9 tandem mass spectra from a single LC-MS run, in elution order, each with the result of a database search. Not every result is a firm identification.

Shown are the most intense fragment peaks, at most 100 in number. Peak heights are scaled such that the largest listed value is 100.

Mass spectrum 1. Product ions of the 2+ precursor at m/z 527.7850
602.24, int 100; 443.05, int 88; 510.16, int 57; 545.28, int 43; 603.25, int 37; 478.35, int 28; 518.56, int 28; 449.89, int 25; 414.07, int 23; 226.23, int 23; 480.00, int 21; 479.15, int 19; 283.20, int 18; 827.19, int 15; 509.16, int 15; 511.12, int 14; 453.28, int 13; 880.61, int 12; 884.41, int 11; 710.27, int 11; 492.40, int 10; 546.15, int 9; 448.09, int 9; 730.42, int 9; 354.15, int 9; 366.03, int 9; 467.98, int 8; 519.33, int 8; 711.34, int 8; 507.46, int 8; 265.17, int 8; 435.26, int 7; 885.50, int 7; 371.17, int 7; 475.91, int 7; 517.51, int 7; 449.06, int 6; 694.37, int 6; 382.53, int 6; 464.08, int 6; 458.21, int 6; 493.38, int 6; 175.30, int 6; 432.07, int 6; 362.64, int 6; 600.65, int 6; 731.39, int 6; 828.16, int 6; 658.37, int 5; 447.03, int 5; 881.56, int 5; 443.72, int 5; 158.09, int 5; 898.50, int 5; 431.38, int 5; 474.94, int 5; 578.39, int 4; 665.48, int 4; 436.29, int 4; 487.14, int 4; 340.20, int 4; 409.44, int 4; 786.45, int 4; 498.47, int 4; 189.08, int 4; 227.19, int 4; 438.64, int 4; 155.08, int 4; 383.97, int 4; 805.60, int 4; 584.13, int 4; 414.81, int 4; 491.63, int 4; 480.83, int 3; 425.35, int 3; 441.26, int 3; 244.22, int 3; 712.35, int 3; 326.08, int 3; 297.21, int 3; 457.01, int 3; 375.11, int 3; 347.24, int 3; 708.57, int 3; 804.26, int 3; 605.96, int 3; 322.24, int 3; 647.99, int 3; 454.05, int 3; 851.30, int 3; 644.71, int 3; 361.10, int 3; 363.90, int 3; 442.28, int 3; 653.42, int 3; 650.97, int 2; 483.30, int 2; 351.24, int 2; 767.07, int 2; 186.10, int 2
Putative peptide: VAGPKGPSGER (confidence 0.99)
Share of listed intensity explained: 54%
Assignments:
361.10 → y3
448.09 → y4
545.28 → y5
602.24 → y6
730.42 → y7
366.03 → y7++
827.19 → y8
884.41 → y9
443.05 → y9++
478.35 → y10++
453.28 → b5
510.16 → b6
694.37 → b8
880.61 → b10
435.26 → b5-H2O
492.40 → b6-H2O
297.21 → a4
518.56 → prec-H2O++
511.12 → b6 13C
546.15 → y5 13C
603.25 → y6 13C
828.16 → y8 13C
881.56 → b10 13C
885.50 → y9 13C

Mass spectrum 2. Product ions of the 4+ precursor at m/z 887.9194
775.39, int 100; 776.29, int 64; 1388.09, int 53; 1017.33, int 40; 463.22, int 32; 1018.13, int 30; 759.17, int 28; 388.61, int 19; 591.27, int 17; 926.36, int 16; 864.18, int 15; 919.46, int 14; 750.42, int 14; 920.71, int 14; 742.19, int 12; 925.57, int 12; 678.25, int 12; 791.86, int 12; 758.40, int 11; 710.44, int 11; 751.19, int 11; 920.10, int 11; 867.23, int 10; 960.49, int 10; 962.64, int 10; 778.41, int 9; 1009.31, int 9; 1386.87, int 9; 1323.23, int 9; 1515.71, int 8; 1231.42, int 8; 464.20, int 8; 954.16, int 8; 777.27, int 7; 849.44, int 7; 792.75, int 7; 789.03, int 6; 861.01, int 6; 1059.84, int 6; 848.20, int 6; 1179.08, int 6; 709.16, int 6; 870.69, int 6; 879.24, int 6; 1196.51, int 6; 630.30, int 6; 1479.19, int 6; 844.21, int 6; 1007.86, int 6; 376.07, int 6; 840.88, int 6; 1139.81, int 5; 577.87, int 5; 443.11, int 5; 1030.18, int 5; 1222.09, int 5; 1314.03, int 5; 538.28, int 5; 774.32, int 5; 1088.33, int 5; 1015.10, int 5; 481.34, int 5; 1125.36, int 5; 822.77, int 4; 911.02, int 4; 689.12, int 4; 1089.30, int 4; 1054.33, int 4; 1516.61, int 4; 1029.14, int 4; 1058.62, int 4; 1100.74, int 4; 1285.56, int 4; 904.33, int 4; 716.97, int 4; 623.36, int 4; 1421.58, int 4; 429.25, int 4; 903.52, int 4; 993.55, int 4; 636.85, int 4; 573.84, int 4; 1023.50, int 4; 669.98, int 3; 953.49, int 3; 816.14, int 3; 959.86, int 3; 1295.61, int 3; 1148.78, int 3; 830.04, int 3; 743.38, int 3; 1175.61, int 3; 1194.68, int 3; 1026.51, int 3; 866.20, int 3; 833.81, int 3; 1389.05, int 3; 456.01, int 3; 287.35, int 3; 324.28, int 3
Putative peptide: GSVHGQLVRPQGPSQDSSSQPQDSQGQPSQSGSGR isolated at M+1 (confidence 0.95)
Share of listed intensity explained: 38%
Assignments:
463.22 → y5
591.27 → y6
678.25 → y7
775.39 → y8
903.52 → y9
960.49 → y10
1175.61 → y12
1515.71 → y15
778.41 → b8
1017.33 → b20++
791.86 → b23+++
1323.23 → b26++
1479.19 → b29++
750.42 → a8
758.40 → y15++ or y8-NH3
464.20 → y5 13C
776.29 → y8 13C
1516.61 → y15 13C

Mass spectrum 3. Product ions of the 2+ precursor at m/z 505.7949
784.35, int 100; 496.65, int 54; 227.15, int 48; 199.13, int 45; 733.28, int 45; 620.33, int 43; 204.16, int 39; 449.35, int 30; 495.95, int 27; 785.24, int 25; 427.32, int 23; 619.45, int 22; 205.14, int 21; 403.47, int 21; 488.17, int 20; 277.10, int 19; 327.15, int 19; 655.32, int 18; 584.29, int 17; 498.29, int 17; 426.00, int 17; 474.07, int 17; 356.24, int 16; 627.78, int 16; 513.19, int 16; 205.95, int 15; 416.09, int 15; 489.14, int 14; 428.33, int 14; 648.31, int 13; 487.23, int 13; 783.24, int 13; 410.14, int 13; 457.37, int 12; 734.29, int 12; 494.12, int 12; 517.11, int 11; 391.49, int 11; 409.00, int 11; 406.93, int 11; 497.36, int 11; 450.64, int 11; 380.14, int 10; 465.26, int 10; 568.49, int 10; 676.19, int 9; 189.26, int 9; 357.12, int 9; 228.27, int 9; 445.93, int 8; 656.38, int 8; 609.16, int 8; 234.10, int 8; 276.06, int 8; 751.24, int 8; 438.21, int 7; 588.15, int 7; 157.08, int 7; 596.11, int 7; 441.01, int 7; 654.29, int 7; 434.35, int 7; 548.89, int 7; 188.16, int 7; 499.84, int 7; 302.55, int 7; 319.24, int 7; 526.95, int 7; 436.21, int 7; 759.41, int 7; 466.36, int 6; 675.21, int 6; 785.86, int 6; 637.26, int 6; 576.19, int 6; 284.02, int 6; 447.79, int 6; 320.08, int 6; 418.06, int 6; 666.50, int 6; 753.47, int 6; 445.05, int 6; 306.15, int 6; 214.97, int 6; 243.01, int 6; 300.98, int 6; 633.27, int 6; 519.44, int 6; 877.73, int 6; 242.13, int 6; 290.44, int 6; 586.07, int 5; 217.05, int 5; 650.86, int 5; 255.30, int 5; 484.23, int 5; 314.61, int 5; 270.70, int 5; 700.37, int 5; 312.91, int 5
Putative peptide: LLEAASVSSK[+6.0201] (confidence 0.99)
Share of listed intensity explained: 34%
Assignments:
327.15 → y3
513.19 → y5
584.29 → y6
655.32 → y7
784.35 → y8
449.35 → y9++
227.15 → b2
356.24 → b3
427.32 → b4
498.29 → b5
637.26 → y7-H2O
753.47 → b8-H2O
199.13 → a2
496.65 → prec-H2O++
656.38 → y7 13C
785.24 → y8 13C

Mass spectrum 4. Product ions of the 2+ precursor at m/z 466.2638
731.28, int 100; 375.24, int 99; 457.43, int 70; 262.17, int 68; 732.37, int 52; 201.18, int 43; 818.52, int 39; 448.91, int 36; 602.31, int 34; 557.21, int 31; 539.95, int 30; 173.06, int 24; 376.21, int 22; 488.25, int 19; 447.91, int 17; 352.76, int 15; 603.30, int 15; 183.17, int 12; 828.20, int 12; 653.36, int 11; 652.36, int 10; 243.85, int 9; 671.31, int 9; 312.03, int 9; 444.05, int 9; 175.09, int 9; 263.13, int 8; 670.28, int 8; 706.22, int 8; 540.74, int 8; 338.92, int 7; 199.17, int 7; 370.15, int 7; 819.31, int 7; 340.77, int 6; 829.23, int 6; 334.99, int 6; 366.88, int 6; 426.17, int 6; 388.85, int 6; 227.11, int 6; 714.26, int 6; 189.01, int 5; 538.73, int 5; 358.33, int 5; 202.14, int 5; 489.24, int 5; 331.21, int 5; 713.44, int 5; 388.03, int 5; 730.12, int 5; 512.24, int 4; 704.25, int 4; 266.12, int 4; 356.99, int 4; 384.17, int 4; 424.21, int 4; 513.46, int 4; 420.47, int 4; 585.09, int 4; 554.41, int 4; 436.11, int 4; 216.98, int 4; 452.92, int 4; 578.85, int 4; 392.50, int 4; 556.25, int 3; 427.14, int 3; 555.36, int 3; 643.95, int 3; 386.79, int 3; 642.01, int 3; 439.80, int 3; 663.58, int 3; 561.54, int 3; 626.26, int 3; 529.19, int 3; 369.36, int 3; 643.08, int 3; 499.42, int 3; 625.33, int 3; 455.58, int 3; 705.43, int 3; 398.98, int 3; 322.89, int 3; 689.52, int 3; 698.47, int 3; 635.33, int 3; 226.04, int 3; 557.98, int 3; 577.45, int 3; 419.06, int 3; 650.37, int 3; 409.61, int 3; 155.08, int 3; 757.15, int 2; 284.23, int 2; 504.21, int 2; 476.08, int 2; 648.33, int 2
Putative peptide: LSQ[+0.9840]NLISR (confidence 0.90); alternatively LSQN[+0.9840]LISR (confidence 0.10)
The peaks do not settle the modification site.
Share of listed intensity explained: 62%
Assignments (best match):
175.09 → y1
262.17 → y2
375.24 → y3
488.25 → y4
602.31 → y5
731.28 → y6
818.52 → y7
201.18 → b2
444.05 → b4
557.21 → b5
670.28 → b6
183.17 → b2-H2O
312.03 → b3-H2O
426.17 → b4-H2O
652.36 → b6-H2O
653.36 → b6-NH3
173.06 → a2
457.43 → prec-H2O++
376.21 → y3 13C
489.24 → y4 13C
603.30 → y5 13C
732.37 → y6 13C

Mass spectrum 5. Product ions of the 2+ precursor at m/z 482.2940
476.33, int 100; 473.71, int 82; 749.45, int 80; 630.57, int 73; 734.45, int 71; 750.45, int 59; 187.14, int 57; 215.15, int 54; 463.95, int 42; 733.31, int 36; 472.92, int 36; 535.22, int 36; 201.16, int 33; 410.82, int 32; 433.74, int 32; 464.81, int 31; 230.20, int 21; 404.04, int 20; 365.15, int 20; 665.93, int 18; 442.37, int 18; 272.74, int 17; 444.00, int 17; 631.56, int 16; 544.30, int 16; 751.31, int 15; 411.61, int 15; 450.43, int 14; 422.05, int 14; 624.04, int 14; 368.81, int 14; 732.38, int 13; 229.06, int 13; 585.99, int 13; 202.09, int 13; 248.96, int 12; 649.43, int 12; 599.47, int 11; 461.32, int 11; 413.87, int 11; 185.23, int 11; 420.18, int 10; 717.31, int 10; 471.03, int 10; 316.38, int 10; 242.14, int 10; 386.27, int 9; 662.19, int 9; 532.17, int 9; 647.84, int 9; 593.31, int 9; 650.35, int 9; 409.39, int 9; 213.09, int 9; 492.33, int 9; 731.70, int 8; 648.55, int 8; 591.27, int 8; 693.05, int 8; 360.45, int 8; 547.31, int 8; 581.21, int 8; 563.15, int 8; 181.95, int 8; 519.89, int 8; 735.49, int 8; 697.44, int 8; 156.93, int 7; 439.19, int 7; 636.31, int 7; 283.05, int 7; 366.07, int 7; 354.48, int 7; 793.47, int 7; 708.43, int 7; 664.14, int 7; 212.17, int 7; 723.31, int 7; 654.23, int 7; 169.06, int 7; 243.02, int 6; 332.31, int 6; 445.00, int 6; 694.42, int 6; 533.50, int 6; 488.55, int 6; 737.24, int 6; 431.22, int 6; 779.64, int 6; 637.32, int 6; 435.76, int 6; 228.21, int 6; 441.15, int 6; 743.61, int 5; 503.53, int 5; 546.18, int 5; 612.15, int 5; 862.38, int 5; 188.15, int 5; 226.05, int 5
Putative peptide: TITIAVPDK[+6.0201] (confidence 0.99)
Share of listed intensity explained: 22%
Assignments:
365.15 → y3
463.95 → y4
535.22 → y5
749.45 → y7
862.38 → y8
215.15 → b2
599.47 → b6
732.38 → y7-NH3
793.47 → b8-H2O
187.14 → a2
472.92 → prec-H2O++

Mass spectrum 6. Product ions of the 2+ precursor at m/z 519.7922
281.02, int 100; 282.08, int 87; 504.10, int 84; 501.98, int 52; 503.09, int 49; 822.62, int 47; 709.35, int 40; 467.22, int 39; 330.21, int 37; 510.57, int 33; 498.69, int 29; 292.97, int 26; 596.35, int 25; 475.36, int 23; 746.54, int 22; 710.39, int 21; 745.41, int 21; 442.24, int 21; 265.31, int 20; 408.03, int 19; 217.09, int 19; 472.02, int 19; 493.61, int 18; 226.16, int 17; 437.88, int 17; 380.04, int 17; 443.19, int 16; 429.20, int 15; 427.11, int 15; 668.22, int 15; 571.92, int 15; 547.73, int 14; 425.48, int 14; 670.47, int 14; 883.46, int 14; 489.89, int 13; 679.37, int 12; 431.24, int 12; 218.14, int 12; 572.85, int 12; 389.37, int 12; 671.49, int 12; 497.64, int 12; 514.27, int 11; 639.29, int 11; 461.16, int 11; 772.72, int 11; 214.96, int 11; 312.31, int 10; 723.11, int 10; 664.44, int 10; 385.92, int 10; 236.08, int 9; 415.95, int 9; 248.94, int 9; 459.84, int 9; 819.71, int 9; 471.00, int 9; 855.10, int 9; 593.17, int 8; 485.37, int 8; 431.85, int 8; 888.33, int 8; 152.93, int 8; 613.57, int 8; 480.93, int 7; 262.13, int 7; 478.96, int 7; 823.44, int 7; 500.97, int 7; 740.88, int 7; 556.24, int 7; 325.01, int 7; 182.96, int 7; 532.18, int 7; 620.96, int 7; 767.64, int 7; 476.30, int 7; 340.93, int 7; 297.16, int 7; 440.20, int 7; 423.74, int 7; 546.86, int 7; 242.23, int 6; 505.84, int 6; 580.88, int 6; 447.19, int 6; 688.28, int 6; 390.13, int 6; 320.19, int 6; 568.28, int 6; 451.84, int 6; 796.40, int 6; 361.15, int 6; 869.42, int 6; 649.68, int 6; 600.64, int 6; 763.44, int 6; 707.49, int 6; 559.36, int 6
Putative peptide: SELLESLNK[+6.0201] (confidence 0.99)
Share of listed intensity explained: 18%
Assignments:
467.22 → y4
596.35 → y5
709.35 → y6
822.62 → y7
217.09 → b2
330.21 → b3
312.31 → b3-H2O
869.42 → b8-NH3
510.57 → prec-H2O++
710.39 → y6 13C
823.44 → y7 13C

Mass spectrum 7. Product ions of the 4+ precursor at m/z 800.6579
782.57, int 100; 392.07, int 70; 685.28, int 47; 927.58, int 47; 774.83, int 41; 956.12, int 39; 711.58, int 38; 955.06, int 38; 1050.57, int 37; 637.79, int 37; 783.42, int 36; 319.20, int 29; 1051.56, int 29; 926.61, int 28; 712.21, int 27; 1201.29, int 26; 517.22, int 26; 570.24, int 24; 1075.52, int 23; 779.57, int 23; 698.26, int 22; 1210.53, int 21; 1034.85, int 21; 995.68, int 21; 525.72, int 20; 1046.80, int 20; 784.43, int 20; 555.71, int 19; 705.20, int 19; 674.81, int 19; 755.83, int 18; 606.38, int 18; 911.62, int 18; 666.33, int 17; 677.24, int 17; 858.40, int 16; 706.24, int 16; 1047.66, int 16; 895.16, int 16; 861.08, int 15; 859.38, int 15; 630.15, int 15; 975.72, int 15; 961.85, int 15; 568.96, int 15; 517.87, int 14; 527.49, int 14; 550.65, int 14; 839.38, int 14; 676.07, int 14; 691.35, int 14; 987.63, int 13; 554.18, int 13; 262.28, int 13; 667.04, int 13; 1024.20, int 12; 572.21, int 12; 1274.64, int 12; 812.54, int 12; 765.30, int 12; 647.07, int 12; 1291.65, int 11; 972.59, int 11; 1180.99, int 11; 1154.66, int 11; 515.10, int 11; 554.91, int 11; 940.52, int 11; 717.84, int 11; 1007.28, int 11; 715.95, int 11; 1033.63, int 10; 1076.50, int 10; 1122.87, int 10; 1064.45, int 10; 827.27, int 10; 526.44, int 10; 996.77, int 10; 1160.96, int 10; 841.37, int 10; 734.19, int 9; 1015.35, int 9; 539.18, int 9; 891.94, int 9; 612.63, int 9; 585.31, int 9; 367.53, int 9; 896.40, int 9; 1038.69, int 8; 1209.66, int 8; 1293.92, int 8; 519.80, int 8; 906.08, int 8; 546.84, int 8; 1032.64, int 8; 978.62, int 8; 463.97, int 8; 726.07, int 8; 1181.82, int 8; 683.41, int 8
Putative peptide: GTKGP[+15.9949]KGENGIVGPTGSVGAAGPSGPNGPP[+15.9949]GPVGSR (confidence 0.55); alternatively GTKGPKGENGIVGP[+15.9949]TGSVGAAGPSGPNGPP[+15.9949]GPVGSR (confidence 0.05)
The peaks do not settle the modification site.
Assignments (best match):
262.28 → y2
319.20 → y3
572.21 → y6
685.28 → y7
782.57 → y8
392.07 → y8++
839.38 → y9
1050.57 → y11
1291.65 → y14
774.83 → y18++
585.31 → b6
1154.66 → b12
606.38 → b13++
734.19 → b16++
827.27 → b18++
926.61 → b21++
955.06 → b22++
1075.52 → b25++
1209.66 → b28++
783.42 → y8 13C
1051.56 → y11 13C

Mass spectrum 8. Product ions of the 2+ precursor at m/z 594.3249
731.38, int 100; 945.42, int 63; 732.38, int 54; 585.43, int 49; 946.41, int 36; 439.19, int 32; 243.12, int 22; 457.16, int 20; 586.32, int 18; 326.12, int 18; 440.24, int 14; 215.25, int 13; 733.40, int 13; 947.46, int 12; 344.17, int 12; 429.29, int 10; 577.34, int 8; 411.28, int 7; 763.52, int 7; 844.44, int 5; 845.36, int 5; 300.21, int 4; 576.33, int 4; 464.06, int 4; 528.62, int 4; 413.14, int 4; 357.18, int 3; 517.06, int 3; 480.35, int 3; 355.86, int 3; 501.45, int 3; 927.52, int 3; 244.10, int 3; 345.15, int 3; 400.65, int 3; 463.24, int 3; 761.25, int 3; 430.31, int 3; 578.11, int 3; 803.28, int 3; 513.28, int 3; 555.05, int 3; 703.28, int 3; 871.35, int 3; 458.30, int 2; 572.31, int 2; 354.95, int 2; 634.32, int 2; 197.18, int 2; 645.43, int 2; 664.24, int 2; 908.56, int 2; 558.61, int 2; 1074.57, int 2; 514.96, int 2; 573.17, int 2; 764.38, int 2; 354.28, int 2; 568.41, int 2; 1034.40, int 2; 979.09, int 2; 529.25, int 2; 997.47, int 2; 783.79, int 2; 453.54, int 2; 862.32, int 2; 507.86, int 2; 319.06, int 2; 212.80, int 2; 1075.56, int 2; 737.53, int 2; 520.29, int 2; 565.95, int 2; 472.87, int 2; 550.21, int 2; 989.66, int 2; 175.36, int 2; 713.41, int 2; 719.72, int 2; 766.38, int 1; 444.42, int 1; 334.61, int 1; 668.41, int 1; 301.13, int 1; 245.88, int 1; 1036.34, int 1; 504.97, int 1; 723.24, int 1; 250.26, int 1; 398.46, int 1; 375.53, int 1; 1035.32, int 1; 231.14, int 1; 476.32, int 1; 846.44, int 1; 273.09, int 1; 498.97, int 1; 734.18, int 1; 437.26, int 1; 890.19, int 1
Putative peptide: IETIPNGYFK[+6.0201] (confidence 0.99)
Share of listed intensity explained: 66%
Assignments:
300.21 → y2
463.24 → y3
634.32 → y5
731.38 → y6
844.44 → y7
945.42 → y8
1074.57 → y9
243.12 → b2
344.17 → b3
457.16 → b4
927.52 → y8-H2O
326.12 → b3-H2O
439.19 → b4-H2O
871.35 → b8-NH3
215.25 → a2
429.29 → a4
585.43 → prec-H2O++
458.30 → b4 13C
732.38 → y6 13C
946.41 → y8 13C
1075.56 → y9 13C

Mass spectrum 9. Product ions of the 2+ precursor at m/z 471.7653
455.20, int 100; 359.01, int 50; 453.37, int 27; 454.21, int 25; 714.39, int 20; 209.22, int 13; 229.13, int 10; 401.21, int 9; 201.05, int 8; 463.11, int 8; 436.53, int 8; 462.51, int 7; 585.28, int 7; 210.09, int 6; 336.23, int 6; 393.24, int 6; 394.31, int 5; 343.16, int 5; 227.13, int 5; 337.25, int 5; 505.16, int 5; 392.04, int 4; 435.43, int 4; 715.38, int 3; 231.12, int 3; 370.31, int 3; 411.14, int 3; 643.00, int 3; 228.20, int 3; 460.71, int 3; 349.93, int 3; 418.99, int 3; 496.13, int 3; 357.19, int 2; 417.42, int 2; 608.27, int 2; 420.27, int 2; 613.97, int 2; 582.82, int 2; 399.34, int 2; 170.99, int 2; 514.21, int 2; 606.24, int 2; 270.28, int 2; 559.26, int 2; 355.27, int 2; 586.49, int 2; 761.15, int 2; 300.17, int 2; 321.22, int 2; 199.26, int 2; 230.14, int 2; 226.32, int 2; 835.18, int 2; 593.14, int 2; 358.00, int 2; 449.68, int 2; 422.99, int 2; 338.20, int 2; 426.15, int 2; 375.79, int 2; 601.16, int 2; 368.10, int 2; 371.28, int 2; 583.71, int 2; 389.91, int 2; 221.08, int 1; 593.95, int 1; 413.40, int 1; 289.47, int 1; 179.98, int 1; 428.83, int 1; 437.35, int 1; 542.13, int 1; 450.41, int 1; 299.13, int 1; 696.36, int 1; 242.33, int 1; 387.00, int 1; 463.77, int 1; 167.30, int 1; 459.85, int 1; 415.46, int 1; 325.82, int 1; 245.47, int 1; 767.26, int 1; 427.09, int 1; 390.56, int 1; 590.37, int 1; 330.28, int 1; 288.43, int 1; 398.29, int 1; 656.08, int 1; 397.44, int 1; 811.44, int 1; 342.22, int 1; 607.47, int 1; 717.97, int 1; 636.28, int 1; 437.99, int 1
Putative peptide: DLEAITFK[+6.0201] (confidence 0.50)
Assignments:
401.21 → y3
585.28 → y5
714.39 → y6
229.13 → b2
411.14 → b4-H2O
201.05 → a2
715.38 → y6 13C

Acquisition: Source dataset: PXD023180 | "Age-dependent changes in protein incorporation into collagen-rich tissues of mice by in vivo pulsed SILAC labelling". The sample was sourced from Mus musculus. Recorded for this sample: treatment: pulsed SILAC heavy lysine diet. The proteins were cleaved with trypsin. Method used for fragmentation: CID. Fragment m/z values are accurate only to about 0.5.